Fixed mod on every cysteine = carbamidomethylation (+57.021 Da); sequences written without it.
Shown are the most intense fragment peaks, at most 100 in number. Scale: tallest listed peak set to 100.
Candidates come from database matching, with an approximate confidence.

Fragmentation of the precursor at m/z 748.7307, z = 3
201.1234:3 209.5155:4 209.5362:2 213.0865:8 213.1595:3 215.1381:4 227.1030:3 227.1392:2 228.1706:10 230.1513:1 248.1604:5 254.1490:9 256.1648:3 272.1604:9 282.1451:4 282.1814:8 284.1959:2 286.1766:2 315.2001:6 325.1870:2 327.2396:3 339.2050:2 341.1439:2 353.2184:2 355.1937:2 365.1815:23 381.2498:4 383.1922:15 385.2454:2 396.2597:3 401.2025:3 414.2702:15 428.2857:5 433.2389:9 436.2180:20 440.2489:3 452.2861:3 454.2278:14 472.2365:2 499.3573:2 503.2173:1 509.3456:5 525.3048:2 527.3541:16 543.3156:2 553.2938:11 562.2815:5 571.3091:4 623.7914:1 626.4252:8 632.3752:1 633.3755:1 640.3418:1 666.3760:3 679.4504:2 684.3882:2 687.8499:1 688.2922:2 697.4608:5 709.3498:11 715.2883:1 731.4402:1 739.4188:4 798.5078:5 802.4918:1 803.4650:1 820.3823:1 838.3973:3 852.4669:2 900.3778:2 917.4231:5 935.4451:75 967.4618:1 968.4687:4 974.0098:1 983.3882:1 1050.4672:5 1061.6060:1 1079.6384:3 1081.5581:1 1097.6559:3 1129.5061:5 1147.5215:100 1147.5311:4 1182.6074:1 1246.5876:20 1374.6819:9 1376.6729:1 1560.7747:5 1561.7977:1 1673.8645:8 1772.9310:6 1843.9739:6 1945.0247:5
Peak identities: 248.1604 is y(2), 433.2389 is y(4), 562.2815 is y(5), 709.3498 is y(6), 838.3973 is y(7), 935.4451 is y(8), 1050.4672 is y(9), 1147.5311 is y(10), 1246.5876 is y(11), 623.7914 is y(11)²⁺, 1374.6819 is y(12), 687.8499 is y(12)²⁺, 1560.7747 is y(14), 1673.8645 is y(15), 1772.9310 is y(16), 1843.9739 is y(17), 1945.0247 is y(18), 401.2025 is b(4), 472.2365 is b(5), 571.3091 is b(6), 684.3882 is b(7), 1097.6559 is b(11), 230.1513 is y(2)-H2O, 820.3823 is y(7)-H2O, 917.4231 is y(8)-H2O, 1129.5061 is y(10)-H2O, 282.1451 is b(3)-H2O, 383.1922 is b(4)-H2O, 454.2278 is b(5)-H2O, 553.2938 is b(6)-H2O, 666.3760 is b(7)-H2O, 852.4669 is b(9)-H2O, 1079.6384 is b(11)-H2O, 272.1604 is a(3), 543.3156 is a(6), 201.1234 is internal-LS, 213.0865 is internal-PD, 213.1595 is internal-VL, 215.1381 is internal-LT, 227.1030 is internal-PE, 228.1706 is internal-VK, 284.1959 is internal-AVL, 286.1766 is internal-LTA, 315.2001 is internal-SVK, 327.2396 is internal-VKV, 385.2454 is internal-LTAV, 414.2702 is internal-SVKV, 428.2857 is internal-LSVK, 440.2489 is internal-KVPD, 688.2922 is internal-PEFEGQ, 715.2883 is internal-PDPEFE
Possible identities:
1. EGLTAVLSVKVPDPEFEGQTK	99%
Elemental formula: C100H162N24O34 | Theoretical neutral mass: 2243.1685 Da | Precursor mass error: +0.8 ppm | Intensity explained: 56% | Bonds covered: 15 of 20 | Protein match: DNA gyrase subunit B (gyrB, A0A2P7EF02) | Stretches of unproven order: E1-L3, S8-V9, G18-Q19, T20-K21

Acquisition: The study's record names Synechococcus sp. and Picosynechococcus sp. PCC 7002. Sample details: strain: PCC 7002; material: cells; medium: A+ medium, 37 °C, continuous light; treatment: biotin-phenol 2.5 mM 30 min then H2O2 10 mM 1 min (APEX2 labelling); extract: streptavidin enrichment of biotinylated proteins, on-bead trypsin digest. Cleavage enzyme: trypsin. Instrument: Q Exactive HF-X. Charge deconvolution was applied to those fragments whose charge was readable.